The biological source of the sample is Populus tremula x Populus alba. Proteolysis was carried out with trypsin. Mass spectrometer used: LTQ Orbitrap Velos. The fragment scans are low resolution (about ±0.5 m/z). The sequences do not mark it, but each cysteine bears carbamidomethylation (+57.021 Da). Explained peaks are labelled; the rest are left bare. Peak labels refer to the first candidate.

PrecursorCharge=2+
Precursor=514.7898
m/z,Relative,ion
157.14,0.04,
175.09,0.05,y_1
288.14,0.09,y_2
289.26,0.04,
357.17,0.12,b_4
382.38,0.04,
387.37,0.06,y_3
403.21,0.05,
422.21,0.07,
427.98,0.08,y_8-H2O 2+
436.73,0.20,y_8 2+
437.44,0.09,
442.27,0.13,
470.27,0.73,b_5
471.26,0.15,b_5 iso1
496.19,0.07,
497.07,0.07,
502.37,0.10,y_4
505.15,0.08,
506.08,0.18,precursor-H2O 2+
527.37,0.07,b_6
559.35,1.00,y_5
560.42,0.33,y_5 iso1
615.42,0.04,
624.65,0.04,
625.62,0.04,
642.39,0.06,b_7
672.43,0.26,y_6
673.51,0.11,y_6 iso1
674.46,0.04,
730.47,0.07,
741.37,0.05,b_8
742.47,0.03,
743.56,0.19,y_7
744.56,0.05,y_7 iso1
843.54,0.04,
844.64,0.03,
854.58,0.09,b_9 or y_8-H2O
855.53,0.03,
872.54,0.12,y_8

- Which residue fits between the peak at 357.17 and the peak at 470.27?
  Spacing 113.10 -> leucine or isoleucine (L/I), residue mass 113.08.

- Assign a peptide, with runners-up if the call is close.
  {"GVEALGDVIR": "99%"}

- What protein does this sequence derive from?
  Uncharacterized protein (POPTR_008G100600v4, A0ACC0SKU4, Populus trichocarpa), residues 3949 to 3958; number of other genes with the same peptide: 2.